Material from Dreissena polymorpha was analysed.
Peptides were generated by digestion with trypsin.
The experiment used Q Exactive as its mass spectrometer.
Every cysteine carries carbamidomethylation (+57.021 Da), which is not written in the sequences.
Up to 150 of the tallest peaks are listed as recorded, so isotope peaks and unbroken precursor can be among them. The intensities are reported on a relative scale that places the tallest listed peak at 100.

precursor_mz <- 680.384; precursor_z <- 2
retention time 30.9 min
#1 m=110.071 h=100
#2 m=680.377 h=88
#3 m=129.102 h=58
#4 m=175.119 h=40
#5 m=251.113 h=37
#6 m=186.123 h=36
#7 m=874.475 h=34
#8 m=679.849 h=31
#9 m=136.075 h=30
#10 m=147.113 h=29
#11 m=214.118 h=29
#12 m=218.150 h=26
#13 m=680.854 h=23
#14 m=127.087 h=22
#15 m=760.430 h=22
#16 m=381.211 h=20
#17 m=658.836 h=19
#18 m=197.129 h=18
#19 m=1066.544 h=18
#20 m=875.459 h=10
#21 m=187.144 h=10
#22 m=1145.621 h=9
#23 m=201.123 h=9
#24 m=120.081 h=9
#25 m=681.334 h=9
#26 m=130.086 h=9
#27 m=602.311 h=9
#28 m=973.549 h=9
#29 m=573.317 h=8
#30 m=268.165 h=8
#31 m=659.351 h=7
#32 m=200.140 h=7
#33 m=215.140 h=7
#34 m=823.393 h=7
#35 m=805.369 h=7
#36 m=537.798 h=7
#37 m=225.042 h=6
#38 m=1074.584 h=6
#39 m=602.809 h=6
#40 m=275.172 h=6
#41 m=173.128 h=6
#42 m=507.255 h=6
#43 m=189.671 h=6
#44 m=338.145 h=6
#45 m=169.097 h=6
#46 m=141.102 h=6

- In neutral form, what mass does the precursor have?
  The value is 1358.753 Da, the product of (m/z − 1.00728) and 2.

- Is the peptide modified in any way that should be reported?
  No.

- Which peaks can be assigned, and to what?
  175.119 = y1+, 760.430 = y6+, 874.475 = y7+, 973.549 = y8+, 1074.584 = y9+, 537.798 = y9++, 1145.621 = y10+, 573.317 = y10++, 215.140 = b2+, 197.129 = b2-H2O+, 268.165 = b3-H2O+, 187.144 = a2+

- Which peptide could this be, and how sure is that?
  ITATVNSLEQKR (confident)

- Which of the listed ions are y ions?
  y1, y6, y7, y8, y9 and y10.

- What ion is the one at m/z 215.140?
  The ion observed at m/z 215.140 is b2+. It represents the first 2 residues (IT), charge 1+.